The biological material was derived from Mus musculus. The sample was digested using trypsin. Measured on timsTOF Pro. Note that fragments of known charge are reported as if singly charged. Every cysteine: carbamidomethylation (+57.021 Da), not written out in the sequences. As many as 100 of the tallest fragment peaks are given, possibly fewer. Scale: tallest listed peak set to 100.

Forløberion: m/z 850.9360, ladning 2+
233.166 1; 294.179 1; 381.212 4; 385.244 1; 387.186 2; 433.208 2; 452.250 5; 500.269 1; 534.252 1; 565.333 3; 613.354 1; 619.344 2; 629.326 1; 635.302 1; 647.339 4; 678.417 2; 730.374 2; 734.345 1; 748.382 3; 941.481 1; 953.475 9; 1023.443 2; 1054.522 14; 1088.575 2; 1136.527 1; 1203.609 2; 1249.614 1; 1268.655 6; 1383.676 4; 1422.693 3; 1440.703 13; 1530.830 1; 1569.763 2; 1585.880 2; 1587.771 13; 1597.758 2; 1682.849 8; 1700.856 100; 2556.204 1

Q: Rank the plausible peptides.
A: LFGDK(+86.04)TCDLLASFK (highly likely)

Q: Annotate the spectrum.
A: a_2 = 233.17 | y_2 = 294.18 | y_3 = 381.21 | internal-LLAS = 385.24 | internal-GDK(+86.04) = 387.19 | b_4 = 433.21 | y_4 = 452.25 | internal-FGDK(+86.04) = 534.25 | y_5 = 565.33 | a_5 = 619.34 | b_5-18 = 629.33 | b_5 = 647.34 | y_6 = 678.42 | b_6-18 = 730.37 | b_6 = 748.38 | y_8 = 953.48 | b_8 = 1023.44 | y_9 = 1054.52 | b_9 = 1136.53 | b_10 = 1249.61 | y_10 = 1268.66 | y_11 = 1383.68 | y_12-18 = 1422.69 | y_12 = 1440.70 | y_13-18 = 1569.76 | y_13 = 1587.77 | parent = 1700.86

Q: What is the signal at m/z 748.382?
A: What appears at m/z 748.382 is b_6, namely the first 6 residues (LFGDKT), charge 1+.

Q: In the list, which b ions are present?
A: b4, b5, b6, b8, b9 and b10.